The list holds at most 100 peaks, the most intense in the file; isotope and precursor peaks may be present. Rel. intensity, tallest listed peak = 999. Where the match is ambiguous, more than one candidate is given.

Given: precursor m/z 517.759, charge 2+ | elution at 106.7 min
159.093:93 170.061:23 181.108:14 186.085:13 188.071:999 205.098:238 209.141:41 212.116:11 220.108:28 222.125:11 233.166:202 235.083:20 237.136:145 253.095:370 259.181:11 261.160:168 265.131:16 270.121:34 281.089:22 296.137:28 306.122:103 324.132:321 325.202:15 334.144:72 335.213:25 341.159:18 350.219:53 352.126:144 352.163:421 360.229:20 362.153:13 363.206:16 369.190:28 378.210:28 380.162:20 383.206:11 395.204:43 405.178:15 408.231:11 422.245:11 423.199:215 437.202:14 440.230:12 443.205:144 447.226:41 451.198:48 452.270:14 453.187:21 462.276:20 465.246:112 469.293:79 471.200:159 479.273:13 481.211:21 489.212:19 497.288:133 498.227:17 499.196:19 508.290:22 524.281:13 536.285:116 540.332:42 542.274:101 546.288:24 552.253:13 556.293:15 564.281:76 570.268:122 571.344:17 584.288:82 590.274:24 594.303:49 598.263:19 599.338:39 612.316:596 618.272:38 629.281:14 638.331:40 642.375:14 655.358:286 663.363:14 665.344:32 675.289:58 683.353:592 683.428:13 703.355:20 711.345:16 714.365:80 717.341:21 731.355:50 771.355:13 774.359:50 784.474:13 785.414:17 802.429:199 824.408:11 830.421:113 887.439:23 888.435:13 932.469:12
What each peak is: W immonium 159.093; y1 205.098; a2 233.166; b2 261.160; int HDA 324.132; int LVH 350.219; y2 352.163; b3 360.229; y3 423.199; int LVHD 465.246; a4 469.293; int HDAF 471.200; b4-H2O 479.273; b4 497.288; b5-H2O 594.303; b5 612.316; a6 655.358; b6-H2O 665.344; y5 675.289; b6 683.353; y6 774.359; a7 802.429; b7 830.421; y7 887.439; y7 iso1 888.435
Peptide: FLVHDAFW
ID confidence: firm
Mods: none; Elemental formula: C53H67N11O11; Intensity explained: 52%; Bonds covered: 7 of 7; From protein: Basement membrane-specific heparan sulfate proteoglycan core protein (Hspg2, Q05793); Species: Mus musculus; Cleavage: one end was not made by the enzyme; Residues the ladder does not order: none

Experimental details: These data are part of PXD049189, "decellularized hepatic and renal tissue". The sample originates from Mus musculus. The digestion used trypsin. Instrument | impact II.